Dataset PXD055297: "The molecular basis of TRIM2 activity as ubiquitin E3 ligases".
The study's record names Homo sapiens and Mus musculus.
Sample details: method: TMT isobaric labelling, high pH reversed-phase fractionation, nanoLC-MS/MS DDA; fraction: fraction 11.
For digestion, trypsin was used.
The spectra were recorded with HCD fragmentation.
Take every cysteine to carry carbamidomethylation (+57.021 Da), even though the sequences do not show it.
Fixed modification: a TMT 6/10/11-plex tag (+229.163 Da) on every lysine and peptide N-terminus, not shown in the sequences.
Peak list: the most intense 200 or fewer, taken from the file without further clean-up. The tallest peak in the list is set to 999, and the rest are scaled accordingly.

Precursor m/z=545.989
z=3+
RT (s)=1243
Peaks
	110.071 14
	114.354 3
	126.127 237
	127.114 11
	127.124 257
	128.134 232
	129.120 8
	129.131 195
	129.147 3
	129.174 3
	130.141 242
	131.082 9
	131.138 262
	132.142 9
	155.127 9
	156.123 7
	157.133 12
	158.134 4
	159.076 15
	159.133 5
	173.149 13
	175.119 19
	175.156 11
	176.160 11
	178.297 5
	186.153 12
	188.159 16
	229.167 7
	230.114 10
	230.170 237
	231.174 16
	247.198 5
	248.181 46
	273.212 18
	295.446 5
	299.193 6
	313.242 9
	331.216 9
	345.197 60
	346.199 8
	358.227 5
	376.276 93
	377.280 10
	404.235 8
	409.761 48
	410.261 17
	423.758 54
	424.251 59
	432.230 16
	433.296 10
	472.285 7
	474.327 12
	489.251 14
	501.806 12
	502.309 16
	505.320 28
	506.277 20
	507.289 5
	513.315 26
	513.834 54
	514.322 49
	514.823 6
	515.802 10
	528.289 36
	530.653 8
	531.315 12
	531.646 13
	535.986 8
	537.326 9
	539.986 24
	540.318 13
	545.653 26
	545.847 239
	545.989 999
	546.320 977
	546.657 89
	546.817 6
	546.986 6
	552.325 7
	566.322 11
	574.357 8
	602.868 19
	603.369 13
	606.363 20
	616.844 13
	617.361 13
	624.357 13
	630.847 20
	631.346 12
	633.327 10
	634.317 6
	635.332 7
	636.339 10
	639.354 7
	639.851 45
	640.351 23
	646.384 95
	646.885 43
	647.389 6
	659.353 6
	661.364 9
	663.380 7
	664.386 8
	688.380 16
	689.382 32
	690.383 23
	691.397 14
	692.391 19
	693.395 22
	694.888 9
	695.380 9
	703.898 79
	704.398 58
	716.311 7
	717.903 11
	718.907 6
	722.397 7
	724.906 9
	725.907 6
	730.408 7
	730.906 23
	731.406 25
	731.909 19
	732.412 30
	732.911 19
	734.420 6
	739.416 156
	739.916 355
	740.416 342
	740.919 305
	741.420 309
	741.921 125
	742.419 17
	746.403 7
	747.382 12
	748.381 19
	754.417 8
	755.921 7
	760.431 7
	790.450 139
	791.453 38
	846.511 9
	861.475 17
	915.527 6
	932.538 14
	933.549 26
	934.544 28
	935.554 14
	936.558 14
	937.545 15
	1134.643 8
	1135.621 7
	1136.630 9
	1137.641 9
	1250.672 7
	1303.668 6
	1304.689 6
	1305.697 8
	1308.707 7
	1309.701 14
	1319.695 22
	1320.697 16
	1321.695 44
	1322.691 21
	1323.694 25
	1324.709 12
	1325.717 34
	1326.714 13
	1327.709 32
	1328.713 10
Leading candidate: DSGKPSTEK
Match confidence: almost certain, 99%
Molecular formula: C62[13C]12H125N14[15N]3O23 | Bonds covered: 8 of 8 | Order not shown by the fragments: none
Ions assigned:
- reporter, 126.13
- reporter, 127.12
- reporter, 128.13
- reporter, 129.13
- reporter, 130.14
- reporter, 131.14
- reporter+i, 132.14
- tag ion, 230.17
- tag ion+i, 231.17
- b1, 345.20
- b1+i, 346.20
- y1, 376.28
- y1+i, 377.28
- a2, 404.24
- b4^2, 423.76
- b2, 432.23
- b5^2, 472.29
- b3, 489.25
- y2, 505.32
- b6-17^2, 507.29
- b6^2, 515.80
- parent-18^3, 539.99
- parent-18^3+i, 540.32
- parent^3, 545.99
- parent^3+i, 546.32
- parent^3+2i, 546.66
- b7^2, 566.32
- y6^2, 574.36
- y7^2, 602.87
- y7^2+i, 603.37
- y3, 606.36
- b8^2, 630.85
- b8^2+i, 631.35
- y8^2, 646.38
- y8^2+i, 646.89
- y8^2+2i, 647.39
- y4, 693.40
- y5, 790.45
- y5+i, 791.45
- b4, 846.51